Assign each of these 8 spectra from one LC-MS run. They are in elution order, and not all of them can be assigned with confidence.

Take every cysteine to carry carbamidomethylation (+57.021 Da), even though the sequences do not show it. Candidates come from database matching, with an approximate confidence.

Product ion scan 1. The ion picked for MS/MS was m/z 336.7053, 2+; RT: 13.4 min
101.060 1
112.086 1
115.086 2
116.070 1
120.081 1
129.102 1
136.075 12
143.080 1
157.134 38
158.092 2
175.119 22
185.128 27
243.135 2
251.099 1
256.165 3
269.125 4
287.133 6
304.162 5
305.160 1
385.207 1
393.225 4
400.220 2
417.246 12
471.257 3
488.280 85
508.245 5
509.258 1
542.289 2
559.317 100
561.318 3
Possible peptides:
1. LVNAAGK [uncertain]
Marked peaks: 129.102: y1-H2O, 542.289: y6-NH3, 559.317: y6

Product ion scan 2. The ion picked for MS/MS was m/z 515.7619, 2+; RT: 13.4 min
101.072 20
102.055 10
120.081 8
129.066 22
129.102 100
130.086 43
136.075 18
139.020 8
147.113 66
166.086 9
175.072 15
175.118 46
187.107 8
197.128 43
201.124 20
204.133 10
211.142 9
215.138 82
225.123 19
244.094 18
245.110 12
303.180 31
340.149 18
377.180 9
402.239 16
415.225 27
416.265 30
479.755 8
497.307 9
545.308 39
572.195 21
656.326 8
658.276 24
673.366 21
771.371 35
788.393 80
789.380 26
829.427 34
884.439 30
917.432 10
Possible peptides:
1. IENEELQR [favoured]
2. INEEELQR [outside chance]
The order of two neighbouring residues is in doubt.
Marked peaks for the first candidate: 101.072: immonium Q, 102.055: immonium E, 175.118: y1, 215.138: a2, 225.123: b2-H2O, 303.180: y2, 340.149: b3-NH3, 416.265: y3, 545.308: y4, 771.371: y6-NH3, 788.393: y6, 917.432: y7

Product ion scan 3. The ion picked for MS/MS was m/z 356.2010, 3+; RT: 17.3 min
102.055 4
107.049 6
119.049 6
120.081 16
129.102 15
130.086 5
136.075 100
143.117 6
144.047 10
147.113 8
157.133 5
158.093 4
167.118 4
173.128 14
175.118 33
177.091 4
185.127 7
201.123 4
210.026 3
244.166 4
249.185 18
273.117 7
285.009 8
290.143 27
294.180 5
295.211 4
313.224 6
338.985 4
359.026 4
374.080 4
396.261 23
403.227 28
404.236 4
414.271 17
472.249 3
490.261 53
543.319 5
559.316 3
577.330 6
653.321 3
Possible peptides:
1. KALTYSLDR [secure]
Monoisotopic mass: 1065.5819 Da | Precursor error: -0.6 ppm | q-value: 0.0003
Marked peaks: 136.075: immonium Y, 157.133: int(AL-CO), 158.093: y1-NH3, 173.128: int(SL-CO), 175.118: y1, 185.127: int(AL), 201.123: int(SL), 273.117: y2-NH3, 290.143: y2, 295.211: b3-H2O, 313.224: b3, 396.261: b4-H2O, 403.227: y3, 414.271: b4, 472.249: y4-H2O, 490.261: y4, 559.316: b5-H2O, 577.330: b5, 653.321: y5

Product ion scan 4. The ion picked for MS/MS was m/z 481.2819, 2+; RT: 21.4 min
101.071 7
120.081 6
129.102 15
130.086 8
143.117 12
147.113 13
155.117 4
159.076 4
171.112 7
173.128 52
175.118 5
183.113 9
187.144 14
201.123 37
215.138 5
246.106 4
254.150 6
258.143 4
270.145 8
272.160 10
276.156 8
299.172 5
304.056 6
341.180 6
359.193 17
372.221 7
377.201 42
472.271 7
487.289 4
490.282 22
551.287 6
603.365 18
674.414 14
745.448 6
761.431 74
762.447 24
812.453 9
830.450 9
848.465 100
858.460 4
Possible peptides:
1. ISSALITEK [secure]
Monoisotopic mass: 960.5492 Da | Precursor error: +0.1 ppm | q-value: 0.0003
Marked peaks: 129.102: y1-H2O, 130.086: y1-NH3, 147.113: y1, 159.076: int(SA), 173.128: a2, 183.113: b2-H2O, 187.144: int(IT-CO), 201.123: b2, 215.138: int(IT), 246.106: int(SSA), 254.150: int(SAL-H2O), 258.143: y2-H2O, 270.145: b3-H2O, 272.160: int(SAL), 276.156: y2, 341.180: b4-H2O, 359.193: b4, 372.221: y7-H2O 2+, 377.201: y3, 472.271: b5, 490.282: y4, 603.365: y5, 674.414: y6, 761.431: y7, 830.450: y8-H2O, 848.465: y8

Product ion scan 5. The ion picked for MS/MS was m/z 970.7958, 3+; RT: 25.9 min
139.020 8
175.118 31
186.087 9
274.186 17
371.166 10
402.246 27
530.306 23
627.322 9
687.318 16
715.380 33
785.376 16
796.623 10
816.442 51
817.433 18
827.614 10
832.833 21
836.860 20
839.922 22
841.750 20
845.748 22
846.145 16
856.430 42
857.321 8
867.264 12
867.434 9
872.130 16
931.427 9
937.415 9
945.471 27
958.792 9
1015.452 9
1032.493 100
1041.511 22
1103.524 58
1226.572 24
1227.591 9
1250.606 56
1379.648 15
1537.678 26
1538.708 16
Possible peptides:
1. KQNQQSAAGQGQFGTEFASETNAQQVR [secure]
Monoisotopic mass: 2909.3652 Da | Precursor error: +0.1 ppm | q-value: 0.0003
Marked peaks: 175.118: y1, 186.087: int(GQ), 274.186: y2, 371.166: int(QNQ), 402.246: y3, 530.306: y4, 627.322: b5, 687.318: b13 2+, 715.380: y6, 785.376: b7, 816.442: y7, 856.430: b8, 931.427: b18-NH3 2+, 945.471: y8, 1032.493: y9, 1041.511: b10, 1103.524: y10, 1226.572: b12, 1250.606: y11, 1379.648: y12

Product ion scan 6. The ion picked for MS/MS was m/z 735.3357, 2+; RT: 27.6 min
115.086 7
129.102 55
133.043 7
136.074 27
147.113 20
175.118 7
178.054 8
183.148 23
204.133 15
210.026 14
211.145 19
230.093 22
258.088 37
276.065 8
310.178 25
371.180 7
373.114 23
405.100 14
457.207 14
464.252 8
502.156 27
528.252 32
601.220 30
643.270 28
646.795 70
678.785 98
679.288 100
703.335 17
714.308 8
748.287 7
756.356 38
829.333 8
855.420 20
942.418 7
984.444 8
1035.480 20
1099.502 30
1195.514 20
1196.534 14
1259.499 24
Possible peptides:
1. IPCDEVIDAM(ox)YK [secure]
Monoisotopic mass: 1468.6578 Da | Precursor error: -0.7 ppm | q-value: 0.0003
Marked peaks: 129.102: y1-H2O, 133.043: immonium C(cam), 136.074: immonium Y, 147.113: y1, 183.148: a2, 211.145: b2, 230.093: int(PC-CO), 258.088: int(PC), 276.065: int(CD), 310.178: y2, 371.180: b3, 373.114: int(PCD), 457.207: y3, 502.156: int(PCDE), 528.252: y4, 643.270: y5, 646.795: y11-CH4SO 2+, 678.785: y11 2+, 679.288: y11 2+ isotope, 703.335: precursor-CH4SO 2+, 714.308: b6, 756.356: y6, 855.420: y7, 942.418: b8, 1099.502: y9

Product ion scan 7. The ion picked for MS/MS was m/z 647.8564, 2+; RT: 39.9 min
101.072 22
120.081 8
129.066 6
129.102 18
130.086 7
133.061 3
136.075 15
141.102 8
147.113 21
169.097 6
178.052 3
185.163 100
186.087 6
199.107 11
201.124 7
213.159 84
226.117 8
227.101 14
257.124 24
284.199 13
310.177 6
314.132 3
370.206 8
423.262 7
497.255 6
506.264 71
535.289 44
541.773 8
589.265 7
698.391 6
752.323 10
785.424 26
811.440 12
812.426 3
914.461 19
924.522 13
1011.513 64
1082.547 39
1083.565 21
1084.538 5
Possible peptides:
1. VIAPESFQYLK [secure]
Monoisotopic mass: 1293.6969 Da | Precursor error: +1.0 ppm | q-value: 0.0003
Marked peaks: 101.072: immonium Q, 120.081: immonium F, 129.102: y1-H2O, 130.086: y1-NH3, 136.075: immonium Y, 141.102: int(AP-CO), 147.113: y1, 169.097: int(AP), 185.163: a2, 213.159: b2, 284.199: b3, 423.262: y3, 497.255: y8-H2O 2+, 506.264: y8 2+, 541.773: y9 2+, 589.265: int(PESFQ), 698.391: y5, 752.323: int(PESFQY), 785.424: y6, 914.461: y7, 1011.513: y8, 1082.547: y9

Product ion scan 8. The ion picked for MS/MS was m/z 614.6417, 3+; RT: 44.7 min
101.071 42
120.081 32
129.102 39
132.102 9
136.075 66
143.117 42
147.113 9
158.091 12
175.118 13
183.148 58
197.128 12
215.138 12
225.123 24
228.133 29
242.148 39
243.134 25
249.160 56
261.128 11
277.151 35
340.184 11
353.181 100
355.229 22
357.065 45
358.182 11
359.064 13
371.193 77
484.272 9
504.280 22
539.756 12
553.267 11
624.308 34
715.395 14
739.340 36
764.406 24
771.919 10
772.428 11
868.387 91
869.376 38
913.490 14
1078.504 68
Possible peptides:
1. LYVQIM(ox)PLEDANTYR [secure]
Monoisotopic mass: 1840.9029 Da | Precursor error: +0.2 ppm | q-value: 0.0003
Marked peaks: 101.071: immonium Q, 136.075: immonium Y, 158.091: y1-NH3, 175.118: y1, 249.160: a2, 277.151: b2, 340.184: int(PLE), 504.280: b4, 539.756: y9 2+, 553.267: y4, 624.308: y5, 739.340: y6, 764.406: b6, 868.387: y7, 1078.504: y9

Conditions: This sample is of Bacillus subtilis origin. Cell pellets lysed in urea/CTAB buffer, proteins embedded in photopolymerised polyacrylamide plugs, reduced, alkylated, in-gel trypsin digestion; nanoLC C18 (nanoACQUITY) coupled to Q Exactive Plus, positive mode, top-10 data-dependent HCD. Sample conditions: strain: NCIB3610. Proteolytic enzyme: trypsin.